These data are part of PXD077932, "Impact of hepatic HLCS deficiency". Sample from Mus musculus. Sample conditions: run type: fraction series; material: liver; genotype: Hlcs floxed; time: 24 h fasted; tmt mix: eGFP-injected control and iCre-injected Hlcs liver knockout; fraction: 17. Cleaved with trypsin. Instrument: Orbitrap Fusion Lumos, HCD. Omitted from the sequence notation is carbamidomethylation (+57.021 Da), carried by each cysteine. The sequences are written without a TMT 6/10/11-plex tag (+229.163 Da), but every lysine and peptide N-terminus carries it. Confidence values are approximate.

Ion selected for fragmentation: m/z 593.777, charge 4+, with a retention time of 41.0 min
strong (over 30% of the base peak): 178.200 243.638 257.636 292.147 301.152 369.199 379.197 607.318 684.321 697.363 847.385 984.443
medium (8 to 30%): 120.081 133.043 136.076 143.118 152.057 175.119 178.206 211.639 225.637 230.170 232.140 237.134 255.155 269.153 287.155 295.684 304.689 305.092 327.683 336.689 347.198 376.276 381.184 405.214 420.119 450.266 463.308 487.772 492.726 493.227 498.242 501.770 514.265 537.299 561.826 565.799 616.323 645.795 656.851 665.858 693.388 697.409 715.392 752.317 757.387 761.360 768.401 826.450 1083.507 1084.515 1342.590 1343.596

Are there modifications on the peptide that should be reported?
Yes, this peptide has oxidation on M1.

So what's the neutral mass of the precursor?
Evaluating 4 × (m/z − 1.00728) gives 2371.079 Da.

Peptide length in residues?
18 amino acid residues.

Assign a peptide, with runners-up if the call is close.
{"M[+15.9949]HSVGICGSDVHYWEHGR": "very high, 99%"}

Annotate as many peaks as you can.
175.119 -> y1, 232.140 -> y2, 369.199 -> y3, 498.242 -> y4, 684.321 -> y5, 847.385 -> y6, 984.443 -> y7, 492.726 -> y7(2+), 1083.507 -> y8, 1342.590 -> y11, 514.265 -> b2, 257.636 -> b2(2+), 301.152 -> b3(2+), 757.387 -> b5, 379.197 -> b5(2+), 450.266 -> b2-CH4SO, 537.299 -> b3-CH4SO, 292.147 -> b3-H2O(2+), 693.388 -> b5-CH4SO, 305.092 -> int CGS, 420.119 -> int CGSD, 133.043 -> immonium C(cam), 136.076 -> immonium Y, 230.170 -> whole tag, 1084.515 -> y8+i, 1343.596 -> y11+i

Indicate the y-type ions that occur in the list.
y1, y2, y3, y4, y5, y6, y7, y8 and y11.